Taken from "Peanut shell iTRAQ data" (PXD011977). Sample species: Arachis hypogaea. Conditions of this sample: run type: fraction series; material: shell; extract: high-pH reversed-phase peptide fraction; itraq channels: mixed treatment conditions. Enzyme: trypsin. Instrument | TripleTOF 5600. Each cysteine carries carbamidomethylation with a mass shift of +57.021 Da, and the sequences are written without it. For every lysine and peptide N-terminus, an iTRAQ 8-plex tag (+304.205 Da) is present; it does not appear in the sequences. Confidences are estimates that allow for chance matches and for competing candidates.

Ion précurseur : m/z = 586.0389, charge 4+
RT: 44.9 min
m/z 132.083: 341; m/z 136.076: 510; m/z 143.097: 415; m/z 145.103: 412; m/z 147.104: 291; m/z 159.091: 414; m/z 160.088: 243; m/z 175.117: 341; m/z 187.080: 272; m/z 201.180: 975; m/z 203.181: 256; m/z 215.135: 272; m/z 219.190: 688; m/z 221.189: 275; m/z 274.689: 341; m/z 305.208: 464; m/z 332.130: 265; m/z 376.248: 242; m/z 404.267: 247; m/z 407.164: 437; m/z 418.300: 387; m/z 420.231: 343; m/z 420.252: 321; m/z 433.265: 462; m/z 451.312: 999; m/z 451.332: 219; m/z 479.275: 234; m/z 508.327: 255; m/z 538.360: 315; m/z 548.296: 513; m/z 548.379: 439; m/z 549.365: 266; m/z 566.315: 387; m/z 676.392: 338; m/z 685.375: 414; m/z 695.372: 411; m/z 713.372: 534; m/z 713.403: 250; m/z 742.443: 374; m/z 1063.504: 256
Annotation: y1 = 451.312, b2 = 479.275, y2 = 538.360, b3-H2O = 548.296, b3 = 566.315, b4-H2O = 695.372, b4 = 713.372, y4 = 742.443
Best match: SSSFFSDFGMDSGFSK [90%]
Modified residues: only the fixed ones
Molecular formula: C91[13C]14H153N23[15N]2O33S
Calculated monoisotopic mass: 2340.1194 Da
Precursor error: +3.0 ppm
Residues the ladder does not order: S1-S2, F5-S12, G13-F14